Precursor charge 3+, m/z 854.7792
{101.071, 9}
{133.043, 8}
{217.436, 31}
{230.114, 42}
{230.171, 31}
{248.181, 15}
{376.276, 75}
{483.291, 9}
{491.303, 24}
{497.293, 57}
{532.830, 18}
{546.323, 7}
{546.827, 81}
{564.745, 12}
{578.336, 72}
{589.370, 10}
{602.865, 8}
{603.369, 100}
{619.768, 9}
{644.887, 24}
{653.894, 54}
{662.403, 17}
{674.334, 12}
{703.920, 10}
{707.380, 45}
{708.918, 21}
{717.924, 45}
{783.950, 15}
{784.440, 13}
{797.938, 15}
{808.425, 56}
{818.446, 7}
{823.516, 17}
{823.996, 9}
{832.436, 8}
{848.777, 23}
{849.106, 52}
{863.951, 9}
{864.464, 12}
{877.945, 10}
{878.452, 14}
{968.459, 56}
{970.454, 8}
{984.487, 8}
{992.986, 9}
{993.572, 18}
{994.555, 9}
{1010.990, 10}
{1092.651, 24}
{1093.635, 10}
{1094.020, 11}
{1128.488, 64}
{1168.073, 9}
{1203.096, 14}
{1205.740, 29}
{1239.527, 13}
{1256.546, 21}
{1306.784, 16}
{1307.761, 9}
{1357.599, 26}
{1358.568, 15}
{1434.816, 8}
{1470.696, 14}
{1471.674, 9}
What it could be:
* [TMT6plex]-K[TMT6plex]YNEVLTQC[Carbamidomethyl]C[Carbamidomethyl]TESDK[TMT6plex]	0.99
Modifications: a TMT 6/10/11-plex tag on the N-terminus, a TMT 6/10/11-plex tag on K1, carbamidomethylation on C9, carbamidomethylation on C10 and a TMT 6/10/11-plex tag on K15; Calculated monoisotopic mass: 2561.3074 Da; Precursor error: +3.3 ppm; Matched intensity: 78%; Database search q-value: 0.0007; Protein: Albumin (Alb, P02770); Protein positions: 184-198; Species: Rattus norvegicus; Cleavage: one end was not made by the enzyme; Order not fixed by the main ion series: K1-E4
Peak annotations: 101.07 (immonium Q) | 133.04 (immonium C(cam)) | 230.11 (internal TQ) | 230.17 (cleaved tag) | 376.28 (y1) | 491.30 (y2) | 497.29 (b4^2+) | 546.83 (b5^2+) | 564.75 (y7^2+) | 578.34 (y3) | 603.37 (b6^2+) | 619.77 (y8-18^2+) | 644.89 (b7-18^2+) | 653.89 (b7^2+) | 707.38 (y4) | 708.92 (b8-18^2+) | 717.92 (b8^2+) | 797.94 (b9^2+) | 808.43 (y5) | 848.78 (p-18^3+) | 849.11 (p-17^3+) | 877.95 (b10^2+) | 878.45 (b10^2+ iso1) | 968.46 (y6) | 984.49 (b12-17^2+) | 992.99 (b12^2+) | 993.57 (b4) | 1092.65 (b5) | 1094.02 (b14^2+) | 1128.49 (y7) | 1205.74 (b6) | 1239.53 (y8-17) | 1256.55 (y8) | 1306.78 (b7) | 1357.60 (y9) | 1470.70 (y10)

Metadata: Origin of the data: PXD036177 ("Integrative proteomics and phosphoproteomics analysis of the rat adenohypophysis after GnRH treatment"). Sample: Rattus norvegicus. The protease used was trypsin. For these measurements the instrument was Q Exactive HF and fragmentation was done by HCD.